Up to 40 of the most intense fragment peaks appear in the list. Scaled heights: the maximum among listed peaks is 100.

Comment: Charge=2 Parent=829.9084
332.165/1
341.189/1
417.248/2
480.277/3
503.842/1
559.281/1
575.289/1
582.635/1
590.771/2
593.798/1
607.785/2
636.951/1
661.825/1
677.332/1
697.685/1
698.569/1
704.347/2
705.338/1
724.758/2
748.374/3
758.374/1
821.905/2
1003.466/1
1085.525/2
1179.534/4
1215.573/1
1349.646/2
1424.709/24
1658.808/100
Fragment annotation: parent (1658.808) | y12 (1424.709) | b10 (1179.534) | y4 (480.277) | y13^2 (748.374) | y10^2 (607.785) | y9 (1085.525) | y12-17^2 (704.347) | b12 (1349.646) | y6 (758.374) | b3 (332.165)
Suggested sequence: YAPIEGNRYDGIYK - 0.99
Modifications: none | Elemental formula: C76H111N19O23 | Error: -4.7 ppm | From protein: E3 ubiquitin-protein ligase UHRF1 (UHRF1, A7E320) | Position in protein: 551-564

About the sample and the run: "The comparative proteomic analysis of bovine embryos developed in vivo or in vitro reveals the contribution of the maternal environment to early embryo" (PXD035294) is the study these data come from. Organism(s): Bos taurus. Peptides were generated by digestion with trypsin. Acquisition was done on timsTOF.